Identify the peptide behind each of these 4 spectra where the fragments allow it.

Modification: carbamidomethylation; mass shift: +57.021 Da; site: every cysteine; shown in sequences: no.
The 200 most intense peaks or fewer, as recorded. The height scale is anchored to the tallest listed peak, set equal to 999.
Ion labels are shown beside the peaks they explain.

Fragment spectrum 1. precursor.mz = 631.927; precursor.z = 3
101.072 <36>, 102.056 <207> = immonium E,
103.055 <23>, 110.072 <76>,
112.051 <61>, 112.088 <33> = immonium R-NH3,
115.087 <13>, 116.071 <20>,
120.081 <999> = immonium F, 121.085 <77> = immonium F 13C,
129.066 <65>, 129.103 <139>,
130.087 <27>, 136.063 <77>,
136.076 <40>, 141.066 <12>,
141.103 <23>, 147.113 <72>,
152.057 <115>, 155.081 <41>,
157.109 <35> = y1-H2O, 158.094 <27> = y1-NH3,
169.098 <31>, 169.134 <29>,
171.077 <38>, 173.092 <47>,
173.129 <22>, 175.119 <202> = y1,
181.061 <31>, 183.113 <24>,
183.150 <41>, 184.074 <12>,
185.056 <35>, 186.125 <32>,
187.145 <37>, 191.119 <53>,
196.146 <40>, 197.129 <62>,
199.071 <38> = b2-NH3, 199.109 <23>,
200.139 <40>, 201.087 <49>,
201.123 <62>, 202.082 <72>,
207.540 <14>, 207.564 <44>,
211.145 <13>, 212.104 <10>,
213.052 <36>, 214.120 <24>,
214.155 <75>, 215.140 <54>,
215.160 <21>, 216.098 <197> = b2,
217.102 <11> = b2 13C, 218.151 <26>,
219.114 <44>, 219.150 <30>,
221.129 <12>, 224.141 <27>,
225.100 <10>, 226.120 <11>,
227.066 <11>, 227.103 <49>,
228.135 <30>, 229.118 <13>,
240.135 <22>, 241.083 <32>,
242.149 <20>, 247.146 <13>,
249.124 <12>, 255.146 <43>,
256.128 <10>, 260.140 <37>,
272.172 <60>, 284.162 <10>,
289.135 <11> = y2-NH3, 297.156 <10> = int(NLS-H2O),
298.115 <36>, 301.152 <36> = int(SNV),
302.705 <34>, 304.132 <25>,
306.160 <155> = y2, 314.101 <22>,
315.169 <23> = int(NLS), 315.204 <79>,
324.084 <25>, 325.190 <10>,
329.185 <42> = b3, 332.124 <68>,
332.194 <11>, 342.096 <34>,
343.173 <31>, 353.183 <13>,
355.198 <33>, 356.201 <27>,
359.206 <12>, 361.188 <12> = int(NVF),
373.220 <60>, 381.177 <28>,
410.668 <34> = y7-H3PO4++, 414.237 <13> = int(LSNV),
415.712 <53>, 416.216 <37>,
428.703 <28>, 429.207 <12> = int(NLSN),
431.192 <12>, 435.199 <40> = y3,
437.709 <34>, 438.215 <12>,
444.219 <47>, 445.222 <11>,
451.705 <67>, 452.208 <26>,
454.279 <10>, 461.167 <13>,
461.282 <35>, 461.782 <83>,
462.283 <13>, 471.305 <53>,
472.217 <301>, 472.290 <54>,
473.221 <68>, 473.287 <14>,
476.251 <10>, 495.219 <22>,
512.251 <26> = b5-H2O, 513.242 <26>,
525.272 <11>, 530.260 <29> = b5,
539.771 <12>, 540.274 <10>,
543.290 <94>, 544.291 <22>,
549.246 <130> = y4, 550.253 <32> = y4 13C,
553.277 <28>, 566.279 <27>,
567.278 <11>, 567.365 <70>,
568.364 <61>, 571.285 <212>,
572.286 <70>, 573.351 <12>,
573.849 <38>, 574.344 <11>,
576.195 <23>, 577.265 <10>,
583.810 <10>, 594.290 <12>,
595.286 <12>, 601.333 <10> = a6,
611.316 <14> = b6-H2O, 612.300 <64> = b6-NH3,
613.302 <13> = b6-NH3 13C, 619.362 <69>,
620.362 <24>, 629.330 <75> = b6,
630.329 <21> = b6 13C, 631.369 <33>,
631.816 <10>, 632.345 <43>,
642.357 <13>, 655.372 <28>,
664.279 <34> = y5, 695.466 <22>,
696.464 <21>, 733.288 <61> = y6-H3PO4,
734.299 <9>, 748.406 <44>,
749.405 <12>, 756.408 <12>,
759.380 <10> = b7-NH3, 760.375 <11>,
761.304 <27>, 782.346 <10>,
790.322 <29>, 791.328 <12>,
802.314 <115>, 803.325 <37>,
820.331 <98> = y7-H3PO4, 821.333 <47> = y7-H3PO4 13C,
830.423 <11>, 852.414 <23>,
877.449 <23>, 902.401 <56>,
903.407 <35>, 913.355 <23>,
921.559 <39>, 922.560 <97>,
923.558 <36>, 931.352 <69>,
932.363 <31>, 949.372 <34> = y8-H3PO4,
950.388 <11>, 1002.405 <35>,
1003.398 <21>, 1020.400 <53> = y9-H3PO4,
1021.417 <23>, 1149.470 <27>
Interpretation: TNLSNVFAESS[Phospho]DNEMR, favoured, 80%; alternatively TNLSNVFAES[Phospho]SDNEMR, outside chance, 20%
The fragments leave the site open.
Protein: Myb transcription factor (NCU02315, V5ILL9)

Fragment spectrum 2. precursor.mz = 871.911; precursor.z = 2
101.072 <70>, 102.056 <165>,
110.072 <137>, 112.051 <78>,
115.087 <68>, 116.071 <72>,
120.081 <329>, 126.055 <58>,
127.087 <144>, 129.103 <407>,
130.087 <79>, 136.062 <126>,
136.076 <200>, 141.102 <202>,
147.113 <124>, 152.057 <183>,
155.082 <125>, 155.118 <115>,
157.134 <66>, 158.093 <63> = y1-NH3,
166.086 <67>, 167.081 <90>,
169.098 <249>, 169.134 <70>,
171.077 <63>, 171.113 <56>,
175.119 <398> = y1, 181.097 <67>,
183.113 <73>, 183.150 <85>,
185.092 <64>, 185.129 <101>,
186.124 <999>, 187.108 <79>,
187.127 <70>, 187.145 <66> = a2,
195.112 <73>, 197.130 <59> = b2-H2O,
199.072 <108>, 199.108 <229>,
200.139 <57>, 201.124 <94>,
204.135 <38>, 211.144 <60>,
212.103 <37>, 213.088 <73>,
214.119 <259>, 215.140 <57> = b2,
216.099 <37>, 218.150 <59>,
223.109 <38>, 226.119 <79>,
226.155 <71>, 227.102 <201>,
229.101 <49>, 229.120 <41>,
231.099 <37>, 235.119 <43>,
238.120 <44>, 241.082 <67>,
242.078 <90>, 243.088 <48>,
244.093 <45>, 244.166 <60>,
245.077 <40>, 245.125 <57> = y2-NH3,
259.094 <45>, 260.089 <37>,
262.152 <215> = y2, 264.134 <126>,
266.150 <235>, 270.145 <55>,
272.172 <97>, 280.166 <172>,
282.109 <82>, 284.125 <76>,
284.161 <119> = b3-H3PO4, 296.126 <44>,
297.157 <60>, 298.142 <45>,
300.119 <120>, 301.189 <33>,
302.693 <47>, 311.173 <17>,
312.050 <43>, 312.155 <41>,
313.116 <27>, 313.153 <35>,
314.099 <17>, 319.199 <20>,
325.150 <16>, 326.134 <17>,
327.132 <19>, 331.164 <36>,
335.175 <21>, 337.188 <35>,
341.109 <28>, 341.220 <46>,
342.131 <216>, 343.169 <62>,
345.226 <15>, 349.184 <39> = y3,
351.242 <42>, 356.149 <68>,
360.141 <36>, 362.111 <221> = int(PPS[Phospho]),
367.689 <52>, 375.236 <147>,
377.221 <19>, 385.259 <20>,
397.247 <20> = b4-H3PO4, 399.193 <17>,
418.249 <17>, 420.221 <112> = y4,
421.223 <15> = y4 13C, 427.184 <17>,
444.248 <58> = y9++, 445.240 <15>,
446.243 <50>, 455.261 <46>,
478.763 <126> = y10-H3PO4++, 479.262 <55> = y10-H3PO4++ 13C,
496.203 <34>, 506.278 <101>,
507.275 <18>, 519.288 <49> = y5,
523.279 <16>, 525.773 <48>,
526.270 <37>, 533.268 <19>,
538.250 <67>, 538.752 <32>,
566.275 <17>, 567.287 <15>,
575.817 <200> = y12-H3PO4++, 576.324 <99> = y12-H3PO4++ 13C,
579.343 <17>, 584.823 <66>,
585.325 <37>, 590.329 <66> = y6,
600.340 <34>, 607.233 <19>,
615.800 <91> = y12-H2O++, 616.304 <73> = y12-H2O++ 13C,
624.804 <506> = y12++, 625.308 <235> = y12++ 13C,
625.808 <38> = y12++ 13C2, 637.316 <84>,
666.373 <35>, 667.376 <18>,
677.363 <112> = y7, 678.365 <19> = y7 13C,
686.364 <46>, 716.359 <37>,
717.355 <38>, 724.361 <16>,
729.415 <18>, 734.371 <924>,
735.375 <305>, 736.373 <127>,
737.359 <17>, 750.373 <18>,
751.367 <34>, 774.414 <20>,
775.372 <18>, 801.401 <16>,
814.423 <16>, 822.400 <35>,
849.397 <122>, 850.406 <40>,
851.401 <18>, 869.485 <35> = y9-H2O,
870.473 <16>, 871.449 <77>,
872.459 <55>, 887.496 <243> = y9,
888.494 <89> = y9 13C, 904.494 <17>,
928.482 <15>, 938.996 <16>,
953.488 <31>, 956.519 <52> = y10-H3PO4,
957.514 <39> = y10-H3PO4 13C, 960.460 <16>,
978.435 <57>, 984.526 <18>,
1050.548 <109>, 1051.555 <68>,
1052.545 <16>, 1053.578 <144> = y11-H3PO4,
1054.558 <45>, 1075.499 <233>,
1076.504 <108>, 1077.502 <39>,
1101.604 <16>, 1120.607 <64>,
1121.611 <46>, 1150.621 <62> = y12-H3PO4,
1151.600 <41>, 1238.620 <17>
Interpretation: LTS[Phospho]LPPS[Phospho]PLSAVASSR, probable, 95%
Molecular formula: C69H121N19O29P2; Backbone bonds with an ion: 10 of 15; Protein: Kinesin-like protein KIP2 (NCU02626, Q7SDI4)

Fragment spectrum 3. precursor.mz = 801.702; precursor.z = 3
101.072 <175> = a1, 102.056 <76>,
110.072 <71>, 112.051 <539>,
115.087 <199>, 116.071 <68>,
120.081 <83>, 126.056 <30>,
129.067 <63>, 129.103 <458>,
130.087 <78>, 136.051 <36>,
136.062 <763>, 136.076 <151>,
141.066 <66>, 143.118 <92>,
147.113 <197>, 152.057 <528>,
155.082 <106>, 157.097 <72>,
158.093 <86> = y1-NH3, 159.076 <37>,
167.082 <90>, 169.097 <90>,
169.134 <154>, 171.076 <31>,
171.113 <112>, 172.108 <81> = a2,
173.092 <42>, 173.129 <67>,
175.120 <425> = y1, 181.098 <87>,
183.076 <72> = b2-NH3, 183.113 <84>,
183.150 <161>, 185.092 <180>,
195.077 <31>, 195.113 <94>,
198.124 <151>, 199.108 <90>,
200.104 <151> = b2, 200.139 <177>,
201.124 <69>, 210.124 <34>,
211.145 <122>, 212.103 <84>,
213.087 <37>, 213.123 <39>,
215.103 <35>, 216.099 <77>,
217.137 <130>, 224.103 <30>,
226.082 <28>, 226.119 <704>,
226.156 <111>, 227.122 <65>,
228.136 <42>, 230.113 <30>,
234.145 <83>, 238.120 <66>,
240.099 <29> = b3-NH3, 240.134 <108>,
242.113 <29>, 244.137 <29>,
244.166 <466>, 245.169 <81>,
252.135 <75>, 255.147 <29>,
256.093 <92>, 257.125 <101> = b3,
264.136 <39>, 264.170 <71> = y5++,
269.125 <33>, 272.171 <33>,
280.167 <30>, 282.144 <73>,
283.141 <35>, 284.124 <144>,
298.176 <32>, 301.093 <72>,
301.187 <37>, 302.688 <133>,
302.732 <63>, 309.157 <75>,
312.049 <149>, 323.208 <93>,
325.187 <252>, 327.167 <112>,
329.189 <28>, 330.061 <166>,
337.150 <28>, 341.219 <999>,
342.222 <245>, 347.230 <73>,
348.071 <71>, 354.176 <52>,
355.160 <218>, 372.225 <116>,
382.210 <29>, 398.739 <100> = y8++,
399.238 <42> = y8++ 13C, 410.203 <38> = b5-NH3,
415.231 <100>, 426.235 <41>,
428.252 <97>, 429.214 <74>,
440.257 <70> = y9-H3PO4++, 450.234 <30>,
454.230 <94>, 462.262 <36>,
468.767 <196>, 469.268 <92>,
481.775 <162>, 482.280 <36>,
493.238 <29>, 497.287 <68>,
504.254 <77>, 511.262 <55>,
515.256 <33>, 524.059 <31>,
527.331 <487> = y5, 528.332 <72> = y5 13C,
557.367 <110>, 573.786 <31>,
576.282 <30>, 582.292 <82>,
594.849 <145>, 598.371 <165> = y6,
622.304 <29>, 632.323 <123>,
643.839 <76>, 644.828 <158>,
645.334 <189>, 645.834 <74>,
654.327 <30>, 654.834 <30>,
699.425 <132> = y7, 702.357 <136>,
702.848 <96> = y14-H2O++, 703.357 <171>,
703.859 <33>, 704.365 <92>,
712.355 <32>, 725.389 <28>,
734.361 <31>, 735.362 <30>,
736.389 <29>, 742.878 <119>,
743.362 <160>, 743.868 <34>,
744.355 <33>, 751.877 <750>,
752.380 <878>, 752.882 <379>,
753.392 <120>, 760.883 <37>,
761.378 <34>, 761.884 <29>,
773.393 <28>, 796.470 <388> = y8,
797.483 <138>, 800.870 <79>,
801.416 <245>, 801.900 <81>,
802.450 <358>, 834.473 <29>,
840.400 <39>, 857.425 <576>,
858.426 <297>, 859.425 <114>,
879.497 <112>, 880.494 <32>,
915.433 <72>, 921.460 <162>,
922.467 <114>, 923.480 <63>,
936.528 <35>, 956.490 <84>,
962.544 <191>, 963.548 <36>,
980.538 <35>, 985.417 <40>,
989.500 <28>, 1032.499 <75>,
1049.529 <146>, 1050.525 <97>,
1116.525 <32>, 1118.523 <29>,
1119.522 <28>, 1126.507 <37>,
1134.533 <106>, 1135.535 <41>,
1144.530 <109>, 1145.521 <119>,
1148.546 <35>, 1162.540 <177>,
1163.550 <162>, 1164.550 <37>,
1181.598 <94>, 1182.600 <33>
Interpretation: QAGLGT[Phospho]TASNTSGVTT[Phospho]PTAPAAIR, outside chance, 15%; alternatively QAGLGTTASNTSGVT[Phospho]T[Phospho]PTAPAAIR, outside chance, 10%; alternatively QAGLGTT[Phospho]ASNTSGVTT[Phospho]PTAPAAIR, outside chance, 10%; alternatively QAGLGTTASNTS[Phospho]GVTT[Phospho]PTAPAAIR, outside chance, 10%
The fragments leave the site open.

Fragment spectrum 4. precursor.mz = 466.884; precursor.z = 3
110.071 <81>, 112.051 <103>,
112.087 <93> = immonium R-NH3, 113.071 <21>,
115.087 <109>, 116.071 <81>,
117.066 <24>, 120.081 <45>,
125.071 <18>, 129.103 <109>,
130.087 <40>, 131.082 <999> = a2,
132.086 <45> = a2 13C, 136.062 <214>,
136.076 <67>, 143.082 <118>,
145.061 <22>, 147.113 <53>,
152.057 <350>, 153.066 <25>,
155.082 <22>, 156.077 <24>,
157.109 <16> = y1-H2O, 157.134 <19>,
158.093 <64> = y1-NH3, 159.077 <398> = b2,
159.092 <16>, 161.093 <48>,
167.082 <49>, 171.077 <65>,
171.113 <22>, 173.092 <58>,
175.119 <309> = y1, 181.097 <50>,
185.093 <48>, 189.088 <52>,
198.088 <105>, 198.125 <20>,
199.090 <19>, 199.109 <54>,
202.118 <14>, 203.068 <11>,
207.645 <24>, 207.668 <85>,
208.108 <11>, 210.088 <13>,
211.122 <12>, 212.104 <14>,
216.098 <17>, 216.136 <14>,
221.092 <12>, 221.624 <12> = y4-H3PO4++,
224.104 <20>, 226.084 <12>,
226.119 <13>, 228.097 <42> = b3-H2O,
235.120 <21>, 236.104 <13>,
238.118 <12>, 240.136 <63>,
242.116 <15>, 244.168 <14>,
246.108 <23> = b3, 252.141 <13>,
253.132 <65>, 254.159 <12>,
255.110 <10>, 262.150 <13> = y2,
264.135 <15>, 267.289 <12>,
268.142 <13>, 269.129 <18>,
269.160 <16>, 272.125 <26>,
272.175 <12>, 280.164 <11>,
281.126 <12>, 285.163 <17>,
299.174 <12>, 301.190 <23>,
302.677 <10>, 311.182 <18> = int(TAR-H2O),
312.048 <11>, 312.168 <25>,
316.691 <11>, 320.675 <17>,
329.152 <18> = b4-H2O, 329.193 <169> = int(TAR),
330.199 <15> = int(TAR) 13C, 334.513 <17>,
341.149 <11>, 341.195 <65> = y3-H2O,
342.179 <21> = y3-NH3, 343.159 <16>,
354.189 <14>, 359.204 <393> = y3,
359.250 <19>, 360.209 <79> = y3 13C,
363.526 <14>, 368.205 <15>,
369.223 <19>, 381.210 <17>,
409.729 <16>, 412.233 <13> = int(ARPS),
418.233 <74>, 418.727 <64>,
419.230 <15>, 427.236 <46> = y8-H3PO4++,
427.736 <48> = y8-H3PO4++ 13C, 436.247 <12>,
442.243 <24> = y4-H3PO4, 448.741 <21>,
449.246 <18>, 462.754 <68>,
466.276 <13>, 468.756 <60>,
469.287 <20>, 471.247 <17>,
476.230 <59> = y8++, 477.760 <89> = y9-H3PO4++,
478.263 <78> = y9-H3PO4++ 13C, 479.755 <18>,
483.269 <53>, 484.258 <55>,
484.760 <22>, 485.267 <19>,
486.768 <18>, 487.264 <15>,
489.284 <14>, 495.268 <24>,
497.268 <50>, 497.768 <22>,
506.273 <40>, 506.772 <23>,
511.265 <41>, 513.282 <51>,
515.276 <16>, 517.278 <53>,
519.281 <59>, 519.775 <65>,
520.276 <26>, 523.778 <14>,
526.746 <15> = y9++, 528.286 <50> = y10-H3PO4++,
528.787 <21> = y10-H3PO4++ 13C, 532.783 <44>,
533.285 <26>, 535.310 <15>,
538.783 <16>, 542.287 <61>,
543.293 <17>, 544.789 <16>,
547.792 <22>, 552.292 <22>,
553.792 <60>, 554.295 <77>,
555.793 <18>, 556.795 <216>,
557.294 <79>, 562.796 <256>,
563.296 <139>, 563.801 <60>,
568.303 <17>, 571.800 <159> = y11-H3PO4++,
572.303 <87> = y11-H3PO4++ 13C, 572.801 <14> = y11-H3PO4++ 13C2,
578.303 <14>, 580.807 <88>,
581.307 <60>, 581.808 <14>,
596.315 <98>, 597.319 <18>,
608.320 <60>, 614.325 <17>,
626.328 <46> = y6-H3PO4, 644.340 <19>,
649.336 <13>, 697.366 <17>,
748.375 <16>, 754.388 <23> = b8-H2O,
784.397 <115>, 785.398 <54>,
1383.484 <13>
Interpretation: SASTTARPST[Phospho]PSR, favoured, 80%; alternatively SASTTARPS[Phospho]TPSR, outside chance, 15%
The fragments leave the site open.
Protein: Kinesin heavy chain (kin, P48467)

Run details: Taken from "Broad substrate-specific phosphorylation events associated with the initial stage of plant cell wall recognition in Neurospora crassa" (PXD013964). The sample was obtained from Neurospora crassa. The protein sample was treated with trypsin for digestion. Run on Q Exactive.